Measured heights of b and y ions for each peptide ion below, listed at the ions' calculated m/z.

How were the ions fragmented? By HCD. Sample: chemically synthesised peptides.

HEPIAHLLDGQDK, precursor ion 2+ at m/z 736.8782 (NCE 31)
<peaks>
m=267.11;h=1.00 b2
m=1206.65;h=0.63 y11
m=603.83;h=0.16 y11++
m=447.22;h=0.15 y4
m=675.33;h=0.12 y6
m=788.41;h=0.12 y7
m=925.47;h=0.10 y8
m=996.51;h=0.09 y9
m=147.11;h=0.07 y1
m=562.25;h=0.06 y5
m=262.14;h=0.06 y2
m=548.28;h=0.05 b5
m=1026.54;h=0.03 b9
m=477.25;h=0.03 b4
m=1335.69;h=0.03 y12
m=668.35;h=0.03 y12++
m=1109.59;h=0.02 y10
m=798.43;h=0.02 b7
m=911.51;h=0.02 b8
m=663.83;h=0.02 b12++
m=399.72;h=0.01 b7++
m=343.17;h=0.01 b6++
m=685.34;h=0.01 b6
m=1211.62;h=0.01 b11
m=498.76;h=0.01 y9++
</peaks>

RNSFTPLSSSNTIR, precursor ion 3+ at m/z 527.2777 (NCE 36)
<peaks>
m=606.30;h=1.00 b5
m=764.39;h=0.94 y7
m=677.36;h=0.33 y6
m=505.25;h=0.29 b4
m=590.33;h=0.29 y5
m=877.47;h=0.21 y8
m=974.53;h=0.15 y9
m=358.18;h=0.15 b3
m=503.29;h=0.14 y4
m=175.12;h=0.12 y1
m=303.65;h=0.09 b5++
m=816.44;h=0.07 b7
m=389.25;h=0.05 y3
m=288.20;h=0.04 y2
m=487.77;h=0.02 y9++
m=352.18;h=0.01 b6++
m=903.47;h=0.01 b8
m=253.13;h=0.01 b4++
m=271.15;h=0.01 b2
</peaks>

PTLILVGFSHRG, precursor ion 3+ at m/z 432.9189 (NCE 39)
<peaks>
m=660.32;h=1.00 y6
m=312.19;h=0.70 b3
m=456.23;h=0.69 y4
m=425.28;h=0.41 b4
m=759.39;h=0.34 y7
m=199.11;h=0.33 b2
m=603.30;h=0.23 y5
m=369.20;h=0.20 y3
m=872.47;h=0.16 y8
m=232.14;h=0.15 y2
m=228.62;h=0.07 y4++
m=538.36;h=0.07 b5
m=302.15;h=0.07 y5++
m=185.10;h=0.06 y3++
m=985.56;h=0.06 y9
m=330.66;h=0.04 y6++
</peaks>

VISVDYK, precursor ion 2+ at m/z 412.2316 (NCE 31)
<peaks>
m=611.30;h=1.00 y5
m=310.18;h=0.51 y2
m=724.39;h=0.24 y6
m=425.20;h=0.21 y3
m=213.16;h=0.18 b2
m=147.11;h=0.17 y1
m=524.27;h=0.05 y4
m=300.19;h=0.02 b3
</peaks>

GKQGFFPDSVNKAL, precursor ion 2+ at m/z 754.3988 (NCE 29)
<peaks>
m=843.46;h=1.00 y8
m=688.85;h=0.82 b13++
m=665.34;h=0.78 b6
m=186.12;h=0.72 b2
m=314.18;h=0.65 b3
m=1194.62;h=0.60 y11
m=990.53;h=0.53 y9
m=1063.52;h=0.48 b10
m=1177.56;h=0.47 b11
m=518.27;h=0.44 b5
m=331.23;h=0.37 y3
m=445.28;h=0.31 y4
m=631.38;h=0.28 y6
m=1305.66;h=0.23 b12
m=877.42;h=0.19 b8
m=371.20;h=0.19 b4
m=653.33;h=0.17 b12++
m=1322.67;h=0.15 y12
m=746.40;h=0.14 y7
m=1137.59;h=0.13 y10
m=964.45;h=0.10 b9
m=661.84;h=0.09 y12++
m=203.14;h=0.08 y2
m=725.89;h=0.06 y13++
m=762.39;h=0.05 b7
m=132.10;h=0.04 y1
m=422.23;h=0.04 y8++
m=544.35;h=0.04 y5
m=589.29;h=0.02 b11++
</peaks>

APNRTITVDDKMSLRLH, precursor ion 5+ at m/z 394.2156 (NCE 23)
<peaks>
m=333.85;h=1.00 y8+++
m=156.08;h=0.79 y1
m=542.28;h=0.58 b10++
m=557.79;h=0.26 y9++
m=378.71;h=0.20 y6++
m=657.85;h=0.16 y11++
m=477.24;h=0.15 b13+++
m=625.38;h=0.14 y5
m=500.27;h=0.13 y8++
m=600.32;h=0.13 y15+++
m=607.32;h=0.11 y10++
m=313.19;h=0.10 y5++
m=438.90;h=0.10 y11+++
m=442.76;h=0.09 y7++
m=295.51;h=0.08 y7+++
m=439.24;h=0.08 b4
m=756.42;h=0.07 y6
m=405.22;h=0.07 y10+++
m=372.19;h=0.06 y9+++
m=653.37;h=0.05 b6
m=169.10;h=0.04 b2
m=269.16;h=0.03 y2
</peaks>

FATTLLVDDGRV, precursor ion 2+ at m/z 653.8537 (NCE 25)
<peaks>
m=773.42;h=1.00 y7
m=660.33;h=0.83 y6
m=561.26;h=0.61 y5
m=886.50;h=0.31 y8
m=219.11;h=0.28 b2
m=1088.59;h=0.25 y10
m=534.29;h=0.19 b5
m=987.55;h=0.19 y9
m=446.24;h=0.15 y4
m=595.31;h=0.14 b11++
m=647.38;h=0.14 b6
m=544.80;h=0.13 y10++
m=320.16;h=0.10 b3
m=118.09;h=0.08 y1
m=331.21;h=0.07 y3
</peaks>

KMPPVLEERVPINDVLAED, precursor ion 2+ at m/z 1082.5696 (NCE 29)
<peaks>
m=953.00;h=1.00 y17++
m=916.01;h=0.09 b16++
m=951.53;h=0.08 b17++
m=1016.05;h=0.06 b18++
m=809.93;h=0.06 b14++
m=859.47;h=0.06 b15++
m=985.48;h=0.04 y9
m=1018.52;h=0.04 y18++
m=1179.66;h=0.03 b10
m=447.21;h=0.02 y4
m=795.44;h=0.02 b7
m=357.20;h=0.02 b3
m=904.48;h=0.02 y16++
m=334.12;h=0.02 y3
m=260.14;h=0.01 b2
m=553.32;h=0.01 b5
m=1369.70;h=0.01 y12
m=263.09;h=0.01 y2
m=1240.65;h=0.01 y11
m=666.40;h=0.01 b6
</peaks>

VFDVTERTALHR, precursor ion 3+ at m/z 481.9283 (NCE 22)
<peaks>
m=599.32;h=1.00 y10++
m=672.85;h=0.44 y11++
m=247.14;h=0.11 b2
m=541.81;h=0.10 y9++
m=492.27;h=0.08 y8++
m=362.17;h=0.03 b3
m=441.75;h=0.02 y7++
m=175.12;h=0.01 y1
m=425.26;h=0.01 y3
m=461.24;h=0.01 b4
m=377.23;h=0.01 y6++
m=312.18;h=0.01 y2
m=510.26;h=0.01 b9++
</peaks>

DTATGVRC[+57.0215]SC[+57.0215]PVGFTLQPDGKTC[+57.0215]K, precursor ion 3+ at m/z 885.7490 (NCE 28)
<peaks>
m=805.39;h=1.00 y7
m=1108.45;h=0.33 b10
m=681.30;h=0.16 b13++
m=593.31;h=0.16 y5
m=1147.58;h=0.16 y10
m=1046.53;h=0.13 y9
m=1351.67;h=0.12 y12
m=933.45;h=0.11 y8
m=1304.57;h=0.10 b12
m=754.83;h=0.09 b14++
m=554.73;h=0.09 b10++
m=676.34;h=0.09 y12++
m=774.40;h=0.09 y14++
m=147.11;h=0.08 y1
m=403.20;h=0.08 y7++
m=574.29;h=0.08 y10++
m=652.79;h=0.07 b12++
m=217.08;h=0.06 b2
m=1184.56;h=0.06 y21++
m=708.33;h=0.06 y6
m=408.19;h=0.06 y3
m=389.17;h=0.05 b4
m=603.26;h=0.05 b11++
m=1361.59;h=0.05 b13
</peaks>

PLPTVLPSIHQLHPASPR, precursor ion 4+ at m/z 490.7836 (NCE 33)
<peaks>
m=670.37;h=1.00 y12++
m=527.29;h=0.69 y5
m=664.35;h=0.32 y6
m=521.78;h=0.29 y9++
m=211.14;h=0.27 b2
m=777.44;h=0.26 y7
m=264.15;h=0.24 y5++
m=447.25;h=0.23 y12+++
m=726.91;h=0.22 y13++
m=905.50;h=0.21 y8
m=621.84;h=0.12 y11++
m=359.20;h=0.12 y3
m=1042.55;h=0.12 y9
m=430.24;h=0.11 y4
m=578.32;h=0.08 y10++
m=776.44;h=0.08 y14++
m=272.17;h=0.07 y2
m=826.97;h=0.06 y15++
m=484.94;h=0.06 y13+++
m=175.12;h=0.05 y1
m=508.31;h=0.05 b5
m=1339.72;h=0.04 y12
m=348.19;h=0.04 y9+++
m=453.25;h=0.03 y8++
m=584.00;h=0.03 y16+++
m=409.24;h=0.02 b4
m=1242.67;h=0.02 y11
m=332.68;h=0.01 y6++
</peaks>